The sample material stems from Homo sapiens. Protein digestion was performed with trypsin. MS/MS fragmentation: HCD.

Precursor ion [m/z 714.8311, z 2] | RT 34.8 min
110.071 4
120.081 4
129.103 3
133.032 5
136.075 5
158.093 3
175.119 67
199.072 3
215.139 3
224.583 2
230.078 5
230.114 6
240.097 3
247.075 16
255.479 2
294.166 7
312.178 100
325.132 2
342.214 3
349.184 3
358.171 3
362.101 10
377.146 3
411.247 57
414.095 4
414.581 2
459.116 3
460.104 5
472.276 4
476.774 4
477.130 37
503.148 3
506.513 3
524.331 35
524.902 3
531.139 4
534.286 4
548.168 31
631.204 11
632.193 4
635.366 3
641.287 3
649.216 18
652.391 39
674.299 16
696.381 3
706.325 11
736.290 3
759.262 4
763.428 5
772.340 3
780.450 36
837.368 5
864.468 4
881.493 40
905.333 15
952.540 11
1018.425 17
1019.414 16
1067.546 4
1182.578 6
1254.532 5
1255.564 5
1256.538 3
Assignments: y1 +R at 175.119 | y2 +H at 312.178 | y3 +V at 411.247 | y4 +L at 524.331 | y5 +Q at 652.391 | y6 +Q at 780.450 | y7 +T at 881.493 | y8 +A at 952.540 | y8^2 at 476.774 | y9^2 +D at 534.286 | y10 +D at 1182.578 | b2 +MN(deam) at 247.075 | b3 +D at 362.101 | b4 +D at 477.130 | b5 +A at 548.168 | b6 +T at 649.216 | b8 +QQ at 905.333 | b9 +L at 1018.425 | b11 +VH at 1254.532 | y1-17 at 158.093 | y2-18 at 294.166 | y5-17 at 635.366 | y6-17 at 763.428 | y7-17 at 864.468 | b4-18 at 459.116 | b4-17 at 460.104 | b5-17 at 531.139 | b6-18 at 631.204 | b6-17 at 632.193 | b7-18 at 759.262 | prec-17^2 at 706.325 | int(TQ) at 230.114 | int(TQQ) at 358.171 | imm H at 110.071
Candidate sequences:
#1 MN(deam)DDATQQLVHR [98%]
Explained intensity: 83%
Bonds covered: 10 of 11
Protein: Copine-4 (CPNE4, Q96A23)
Species: Homo sapiens
Precursor neutral mass: 1427.648 Da
Order not fixed by the main ion series: M1-N2